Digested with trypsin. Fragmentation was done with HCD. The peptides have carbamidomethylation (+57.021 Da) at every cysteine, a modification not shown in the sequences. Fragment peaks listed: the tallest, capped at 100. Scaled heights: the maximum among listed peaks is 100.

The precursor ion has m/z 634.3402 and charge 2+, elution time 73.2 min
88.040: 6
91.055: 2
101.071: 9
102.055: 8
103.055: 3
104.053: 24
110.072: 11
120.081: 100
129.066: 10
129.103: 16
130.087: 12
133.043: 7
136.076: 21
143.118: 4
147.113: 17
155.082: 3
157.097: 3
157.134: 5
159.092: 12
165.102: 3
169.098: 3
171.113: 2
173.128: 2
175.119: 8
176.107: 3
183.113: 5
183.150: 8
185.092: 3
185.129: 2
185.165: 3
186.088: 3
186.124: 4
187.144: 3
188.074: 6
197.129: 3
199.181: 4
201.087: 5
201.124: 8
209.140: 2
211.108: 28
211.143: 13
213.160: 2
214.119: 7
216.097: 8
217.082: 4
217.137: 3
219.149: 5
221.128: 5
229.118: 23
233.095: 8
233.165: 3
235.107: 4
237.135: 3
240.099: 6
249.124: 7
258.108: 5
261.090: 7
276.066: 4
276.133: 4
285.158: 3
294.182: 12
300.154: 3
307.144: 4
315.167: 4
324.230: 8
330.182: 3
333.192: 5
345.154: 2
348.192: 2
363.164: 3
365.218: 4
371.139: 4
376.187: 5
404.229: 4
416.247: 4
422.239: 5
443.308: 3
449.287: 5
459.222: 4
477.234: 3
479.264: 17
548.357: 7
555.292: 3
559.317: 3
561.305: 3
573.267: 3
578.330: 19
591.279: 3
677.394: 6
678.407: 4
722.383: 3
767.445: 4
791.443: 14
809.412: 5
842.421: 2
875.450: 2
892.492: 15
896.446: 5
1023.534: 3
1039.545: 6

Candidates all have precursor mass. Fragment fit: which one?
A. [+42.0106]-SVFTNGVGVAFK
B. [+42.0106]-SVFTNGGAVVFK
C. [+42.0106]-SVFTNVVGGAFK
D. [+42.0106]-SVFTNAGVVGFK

Option C: [+42.0106]-SVFTNVVGGAFK. A count of matched b and y ions gives 11 for A, 10 for B, 14 for C and 10 for D.

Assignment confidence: near certain, 99%
Peak labels: int GA-CO 101.07; a1 102.06; imm F 120.08; int GA 129.07; y1-H2O 129.10; y1-NH3 130.09; y1 147.11; int VG 157.10; int GGA 186.09; int NV-CO 186.12; a2 201.12; b2-H2O 211.11; int NV 214.12; int TN 216.10; int FT-CO 221.13; b2 229.12; int FT 249.12; int GAF 276.13; int VGGA 285.16; y2 294.18; int TNV 315.17; int FTN-H2O 345.15; a3 348.19; int FTN 363.16; y3 365.22; b3 376.19; y4-H2O 404.23; y4 422.24; b4-H2O 459.22; b4 477.23; y5 479.26; y6-NH3 561.31; b5-H2O 573.27; y6 578.33; b5 591.28; y7 677.39; y8 791.44; y9-NH3 875.45; y9 892.49; y10 1039.55